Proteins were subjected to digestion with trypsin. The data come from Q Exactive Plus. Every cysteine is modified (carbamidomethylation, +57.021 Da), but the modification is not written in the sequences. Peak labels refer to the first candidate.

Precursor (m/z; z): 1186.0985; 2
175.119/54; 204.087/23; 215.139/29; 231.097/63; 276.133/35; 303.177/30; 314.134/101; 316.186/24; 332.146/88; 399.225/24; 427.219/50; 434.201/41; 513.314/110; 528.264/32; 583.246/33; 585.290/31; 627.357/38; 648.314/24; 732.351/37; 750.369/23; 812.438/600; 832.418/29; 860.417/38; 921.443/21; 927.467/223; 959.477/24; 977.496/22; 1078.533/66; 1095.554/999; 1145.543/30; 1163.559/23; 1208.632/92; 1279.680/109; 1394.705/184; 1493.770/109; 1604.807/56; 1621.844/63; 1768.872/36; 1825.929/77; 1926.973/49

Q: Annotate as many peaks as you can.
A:
ion	m/z
y1 +R	175.119
y2 +Q	303.177
y4 +PI	513.314
y5 +N	627.357
y7 +GQ	812.438
y8 +N(+0.98)	927.467
y10 +PA	1095.554
y11 +I	1208.632
y12 +A	1279.680
y13 +D	1394.705
y14 +V	1493.770
y15 +Q	1621.844
y17 +GF	1825.929
y18 +T	1926.973
b2 +TE	231.097
b3 +T	332.146
b7	750.369
b9 +QV	977.496
b11 +DA	1163.559
y10-NH3	1078.533
y15-NH3	1604.807
b3-H2O	314.134
b4-H2O	427.219
b5-H2O	528.264
b6-H2O	585.290
b7-H2O	732.351
b8-H2O	860.417
b9-H2O	959.477
b11-H2O	1145.543
int. TI	215.139
int. FQ	276.133
int. TIT	316.186
int. VDAI	399.225
int. TGFQ	434.201
int. PAN(+0.98)GQN	583.246

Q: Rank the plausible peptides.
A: TETITGFQVDAIPAN(+0.98)GQNPIQR (99%)

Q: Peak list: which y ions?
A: y1, y2, y4, y5, y7, y8, y10, y11, y12, y13, y14, y15, y17 and y18.